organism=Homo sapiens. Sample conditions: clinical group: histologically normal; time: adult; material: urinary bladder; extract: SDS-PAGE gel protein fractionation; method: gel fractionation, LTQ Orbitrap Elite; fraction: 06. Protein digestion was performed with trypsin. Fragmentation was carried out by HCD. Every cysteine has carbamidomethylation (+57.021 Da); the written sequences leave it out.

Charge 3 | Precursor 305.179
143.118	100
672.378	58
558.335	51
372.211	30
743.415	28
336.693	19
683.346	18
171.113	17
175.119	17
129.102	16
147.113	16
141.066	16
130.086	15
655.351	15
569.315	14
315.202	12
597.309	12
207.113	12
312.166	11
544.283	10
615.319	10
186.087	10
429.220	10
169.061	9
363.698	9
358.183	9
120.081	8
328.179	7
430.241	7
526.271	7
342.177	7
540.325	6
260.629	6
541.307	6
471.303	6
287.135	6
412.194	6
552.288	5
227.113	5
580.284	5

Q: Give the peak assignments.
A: 147.113 y1; 315.202 y3; 471.303 y4; 558.335 y5; 672.378 y6; 336.693 y6++; 743.415 y7; 372.211 y7++; 171.113 b2; 129.102 y1-H2O; 130.086 y1-NH3; 540.325 y5-H2O; 541.307 y5-NH3; 655.351 y6-NH3; 328.179 y6-NH3++; 363.698 y7-NH3++; 143.118 a2; 186.087 internal AN; 358.183 internal NSR; 429.220 internal ANSR

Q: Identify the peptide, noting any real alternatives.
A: AVANSRPAK (confident)

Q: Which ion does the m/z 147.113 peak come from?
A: The peak at m/z 147.113 is assigned to y1, which represents the last residue (K), charge 1+.

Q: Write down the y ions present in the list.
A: y1, y3, y4, y5, y6 and y7.